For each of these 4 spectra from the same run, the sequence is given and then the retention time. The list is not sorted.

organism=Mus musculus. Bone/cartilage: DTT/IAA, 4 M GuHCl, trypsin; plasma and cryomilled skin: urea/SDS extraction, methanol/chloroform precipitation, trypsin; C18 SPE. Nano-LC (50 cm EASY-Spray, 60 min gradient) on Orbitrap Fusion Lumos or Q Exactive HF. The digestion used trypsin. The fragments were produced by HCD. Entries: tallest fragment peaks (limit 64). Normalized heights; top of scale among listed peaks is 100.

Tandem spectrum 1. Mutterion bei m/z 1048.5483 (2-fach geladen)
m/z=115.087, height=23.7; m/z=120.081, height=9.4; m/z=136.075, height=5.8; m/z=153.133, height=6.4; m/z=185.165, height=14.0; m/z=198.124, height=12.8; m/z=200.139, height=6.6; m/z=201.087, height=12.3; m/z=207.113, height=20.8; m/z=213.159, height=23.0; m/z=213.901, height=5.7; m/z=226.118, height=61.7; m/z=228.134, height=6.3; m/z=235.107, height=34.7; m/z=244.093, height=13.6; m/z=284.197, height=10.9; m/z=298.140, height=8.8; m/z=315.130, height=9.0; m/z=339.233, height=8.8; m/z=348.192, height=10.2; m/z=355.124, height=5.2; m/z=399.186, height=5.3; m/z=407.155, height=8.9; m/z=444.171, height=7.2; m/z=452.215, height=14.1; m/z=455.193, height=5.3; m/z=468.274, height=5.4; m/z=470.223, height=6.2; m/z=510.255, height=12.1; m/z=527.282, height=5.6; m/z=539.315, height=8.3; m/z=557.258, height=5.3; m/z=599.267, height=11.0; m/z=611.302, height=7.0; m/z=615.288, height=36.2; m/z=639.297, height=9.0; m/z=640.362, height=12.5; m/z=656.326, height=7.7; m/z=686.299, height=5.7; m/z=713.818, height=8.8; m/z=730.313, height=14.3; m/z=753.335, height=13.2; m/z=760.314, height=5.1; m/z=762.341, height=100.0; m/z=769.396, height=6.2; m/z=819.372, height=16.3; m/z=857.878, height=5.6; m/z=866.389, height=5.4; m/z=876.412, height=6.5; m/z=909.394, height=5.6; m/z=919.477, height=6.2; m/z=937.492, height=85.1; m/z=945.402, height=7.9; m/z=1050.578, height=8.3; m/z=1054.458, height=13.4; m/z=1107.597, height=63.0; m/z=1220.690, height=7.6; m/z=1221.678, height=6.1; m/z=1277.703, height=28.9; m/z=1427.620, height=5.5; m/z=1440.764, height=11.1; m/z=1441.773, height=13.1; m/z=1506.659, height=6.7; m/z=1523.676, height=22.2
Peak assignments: 136.075 -> imm(Y), 153.133 -> y1+, 185.165 -> a2+, 213.159 -> b2+, 228.134 -> internal GIG, 284.197 -> b3+, 298.140 -> internal PAE, 315.130 -> internal AEN, 339.233 -> y3+, 399.186 -> internal PAET, 407.155 -> internal NEY, 444.171 -> internal AENE, 468.274 -> y4+, 470.223 -> internal PAETA, 510.255 -> b5-NH3+, 527.282 -> b5+, 539.315 -> y5+, 599.267 -> internal PAETAE, 639.297 -> b6-NH3+, 640.362 -> y6+, 656.326 -> b6+, 769.396 -> y7+, 876.412 -> b8+, 919.477 -> y9-H2O+, 937.492 -> y9+, 1050.578 -> y10+, 1107.597 -> y11+, 1220.690 -> y12+, 1277.703 -> y13+, 1440.764 -> y14+, 1441.773 -> y14+ isotope
Proposed peptide: VLAENEYGIGLPAETAESVK(+6)
ID confidence: 99%
Retention time: 50.9 min

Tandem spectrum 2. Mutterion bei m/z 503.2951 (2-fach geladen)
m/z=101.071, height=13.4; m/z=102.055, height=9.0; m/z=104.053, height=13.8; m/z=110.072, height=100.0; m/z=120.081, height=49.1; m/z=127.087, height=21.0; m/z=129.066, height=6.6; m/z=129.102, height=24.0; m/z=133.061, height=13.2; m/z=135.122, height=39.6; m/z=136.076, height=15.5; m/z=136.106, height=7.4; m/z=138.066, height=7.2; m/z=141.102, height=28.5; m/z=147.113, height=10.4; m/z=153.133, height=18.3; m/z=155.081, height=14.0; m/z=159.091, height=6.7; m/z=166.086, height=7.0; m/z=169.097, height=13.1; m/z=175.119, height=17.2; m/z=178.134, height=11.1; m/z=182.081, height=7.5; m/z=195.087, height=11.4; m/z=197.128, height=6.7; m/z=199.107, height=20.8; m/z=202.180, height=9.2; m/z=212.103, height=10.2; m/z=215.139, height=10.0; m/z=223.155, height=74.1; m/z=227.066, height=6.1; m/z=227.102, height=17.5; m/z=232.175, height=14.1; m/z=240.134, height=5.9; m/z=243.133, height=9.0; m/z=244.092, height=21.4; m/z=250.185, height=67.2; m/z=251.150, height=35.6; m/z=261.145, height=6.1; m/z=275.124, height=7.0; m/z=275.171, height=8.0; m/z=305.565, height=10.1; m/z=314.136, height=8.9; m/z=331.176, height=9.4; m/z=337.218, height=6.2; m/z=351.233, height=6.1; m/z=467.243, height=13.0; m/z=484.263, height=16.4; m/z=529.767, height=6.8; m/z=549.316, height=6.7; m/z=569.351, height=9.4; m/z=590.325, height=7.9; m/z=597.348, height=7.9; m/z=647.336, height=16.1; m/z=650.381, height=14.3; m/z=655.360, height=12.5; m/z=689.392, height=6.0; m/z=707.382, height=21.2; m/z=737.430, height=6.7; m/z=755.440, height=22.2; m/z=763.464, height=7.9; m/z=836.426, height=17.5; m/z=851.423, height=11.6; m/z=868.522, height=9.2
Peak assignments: 110.072 -> imm(H), 120.081 -> imm(F), 135.122 -> y1-H2O+, 136.106 -> y1-NH3+, 153.133 -> y1+, 223.155 -> a2+, 232.175 -> y2-H2O+, 250.185 -> y2+, 251.150 -> b2+, 351.233 -> y3+, 655.360 -> b6+, 737.430 -> y7-H2O+, 755.440 -> y7+, 868.522 -> y8+
Proposed peptide: HIGISFTPK(+6)
ID confidence: 99%
Retention time: 35.0 min

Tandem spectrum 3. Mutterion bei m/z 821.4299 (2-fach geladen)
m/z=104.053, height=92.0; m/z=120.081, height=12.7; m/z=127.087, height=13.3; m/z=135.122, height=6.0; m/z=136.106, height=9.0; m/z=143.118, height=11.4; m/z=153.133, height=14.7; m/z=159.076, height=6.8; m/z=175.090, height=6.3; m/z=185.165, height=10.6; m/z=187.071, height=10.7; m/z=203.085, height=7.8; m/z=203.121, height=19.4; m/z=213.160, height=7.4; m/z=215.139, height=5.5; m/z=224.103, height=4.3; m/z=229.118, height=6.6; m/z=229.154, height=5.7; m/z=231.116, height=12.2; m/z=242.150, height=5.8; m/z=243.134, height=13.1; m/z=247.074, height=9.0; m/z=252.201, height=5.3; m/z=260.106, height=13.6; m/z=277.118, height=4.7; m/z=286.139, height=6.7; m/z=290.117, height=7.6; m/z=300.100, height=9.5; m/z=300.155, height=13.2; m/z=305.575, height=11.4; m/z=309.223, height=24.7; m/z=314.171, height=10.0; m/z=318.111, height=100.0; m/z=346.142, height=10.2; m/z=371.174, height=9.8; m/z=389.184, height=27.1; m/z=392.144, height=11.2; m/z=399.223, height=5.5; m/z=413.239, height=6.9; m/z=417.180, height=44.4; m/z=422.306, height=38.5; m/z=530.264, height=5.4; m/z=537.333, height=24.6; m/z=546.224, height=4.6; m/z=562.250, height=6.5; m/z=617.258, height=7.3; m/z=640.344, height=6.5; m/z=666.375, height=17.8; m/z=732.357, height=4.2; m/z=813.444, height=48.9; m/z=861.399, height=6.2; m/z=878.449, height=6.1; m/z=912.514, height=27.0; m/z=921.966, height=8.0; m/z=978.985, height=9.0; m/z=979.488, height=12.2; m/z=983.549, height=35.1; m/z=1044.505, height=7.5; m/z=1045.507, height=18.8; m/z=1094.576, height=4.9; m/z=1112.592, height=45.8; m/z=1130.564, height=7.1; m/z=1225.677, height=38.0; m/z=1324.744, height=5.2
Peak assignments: 104.053 -> imm(M), 120.081 -> imm(F), 135.122 -> y1-H2O+, 136.106 -> y1-NH3+, 153.133 -> y1+, 159.076 -> a2+, 185.165 -> internal VI-CO, 187.071 -> b2+, 203.121 -> internal MV-CO, 213.160 -> internal VI, 215.139 -> internal IE-CO, 229.118 -> internal DL, 231.116 -> internal MV, 243.134 -> internal IE, 247.074 -> internal DM, 252.201 -> y2+, 277.118 -> internal FE, 286.139 -> internal DLG, 290.117 -> a3+, 300.100 -> b3-H2O+, 300.155 -> internal EAV, 309.223 -> y3+, 314.171 -> internal IEA, 318.111 -> b3+, 346.142 -> internal DMV, 389.184 -> a4+, 392.144 -> internal FED, 413.239 -> internal VIEA, 417.180 -> b4+, 422.306 -> y4+, 530.264 -> b5+, 537.333 -> y5+, 666.375 -> y6+, 813.444 -> y7+, 912.514 -> y8+, 983.549 -> y9+, 1094.576 -> y10-H2O+, 1112.592 -> y10+, 1225.677 -> y11+, 1324.744 -> y12+
Proposed peptide: ADMVIEAVFEDLGVK(+6)
ID confidence: 99%
Retention time: 75.0 min

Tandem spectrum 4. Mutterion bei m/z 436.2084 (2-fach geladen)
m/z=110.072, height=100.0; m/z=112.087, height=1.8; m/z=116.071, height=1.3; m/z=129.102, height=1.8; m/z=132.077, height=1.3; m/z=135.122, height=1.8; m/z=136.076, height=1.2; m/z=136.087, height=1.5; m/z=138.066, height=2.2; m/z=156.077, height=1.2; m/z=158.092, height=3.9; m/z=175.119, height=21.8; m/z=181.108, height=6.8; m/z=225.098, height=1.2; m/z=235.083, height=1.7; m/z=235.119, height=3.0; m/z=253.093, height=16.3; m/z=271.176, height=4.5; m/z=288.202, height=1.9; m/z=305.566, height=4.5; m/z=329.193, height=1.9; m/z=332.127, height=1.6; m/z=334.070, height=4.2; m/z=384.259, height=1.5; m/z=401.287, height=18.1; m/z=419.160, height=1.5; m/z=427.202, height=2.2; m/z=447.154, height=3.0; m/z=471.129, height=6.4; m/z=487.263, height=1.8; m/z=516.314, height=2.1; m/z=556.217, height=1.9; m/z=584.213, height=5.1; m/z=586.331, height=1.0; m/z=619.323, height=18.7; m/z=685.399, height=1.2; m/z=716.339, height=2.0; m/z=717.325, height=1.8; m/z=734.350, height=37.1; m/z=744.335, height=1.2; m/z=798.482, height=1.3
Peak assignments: 110.072 -> imm(H), 112.087 -> imm(R-NH3), 158.092 -> y1-NH3+, 175.119 -> y1+, 225.098 -> a2+, 235.083 -> b2-H2O+, 253.093 -> b2+, 271.176 -> y2-NH3+, 288.202 -> y2+, 332.127 -> internal CDL, 334.070 -> internal DCD, 384.259 -> y3-NH3+, 401.287 -> y3+, 427.202 -> precursor-H2O++, 447.154 -> internal DCDL, 471.129 -> b4+, 516.314 -> y4+, 556.217 -> a5+, 584.213 -> b5+, 619.323 -> y5+, 716.339 -> y6-H2O+, 717.325 -> y6-NH3+, 734.350 -> y6+
Proposed peptide: HDCDLLR
ID confidence: 99%
Retention time: 29.3 min